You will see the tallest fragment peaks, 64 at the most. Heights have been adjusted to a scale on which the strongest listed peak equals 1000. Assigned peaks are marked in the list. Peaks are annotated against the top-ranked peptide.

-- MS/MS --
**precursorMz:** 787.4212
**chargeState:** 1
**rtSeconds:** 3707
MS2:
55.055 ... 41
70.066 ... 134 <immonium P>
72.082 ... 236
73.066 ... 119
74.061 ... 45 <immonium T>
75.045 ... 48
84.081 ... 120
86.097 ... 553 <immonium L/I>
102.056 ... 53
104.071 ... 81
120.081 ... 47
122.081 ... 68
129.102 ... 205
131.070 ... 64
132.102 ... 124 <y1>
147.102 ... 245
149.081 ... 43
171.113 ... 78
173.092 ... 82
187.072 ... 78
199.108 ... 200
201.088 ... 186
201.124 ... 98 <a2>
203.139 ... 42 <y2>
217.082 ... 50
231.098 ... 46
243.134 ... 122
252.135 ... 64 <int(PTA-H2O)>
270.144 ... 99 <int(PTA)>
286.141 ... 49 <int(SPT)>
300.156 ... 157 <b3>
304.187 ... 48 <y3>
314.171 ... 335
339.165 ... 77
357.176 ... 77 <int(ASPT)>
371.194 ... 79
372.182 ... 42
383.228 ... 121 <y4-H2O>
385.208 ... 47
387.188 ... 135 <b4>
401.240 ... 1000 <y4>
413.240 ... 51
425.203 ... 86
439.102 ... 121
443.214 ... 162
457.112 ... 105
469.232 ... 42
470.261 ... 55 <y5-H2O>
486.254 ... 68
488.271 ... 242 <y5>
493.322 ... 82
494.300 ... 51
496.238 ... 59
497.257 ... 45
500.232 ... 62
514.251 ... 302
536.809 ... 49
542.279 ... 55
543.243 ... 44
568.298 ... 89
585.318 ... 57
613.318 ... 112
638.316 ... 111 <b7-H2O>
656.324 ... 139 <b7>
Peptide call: DLASPTAL
Confidence: tentative, 50%
Next best: GEISPTAL (tentative, 40%)
Neutral mass: 786.414 Da

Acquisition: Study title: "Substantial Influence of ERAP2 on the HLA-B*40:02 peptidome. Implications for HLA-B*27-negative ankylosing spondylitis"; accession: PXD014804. In terms of species, the sample is from Homo sapiens. Conditions of this sample: strain: HMy2.C1R transfected with HLA-B*40:02; material: B lymphoblastoid cells; extract: HLA class I-bound peptides (W6/32 immunoaffinity, acid elution). The peptides were measured without protease digestion. Instrument: Q Exactive, HCD.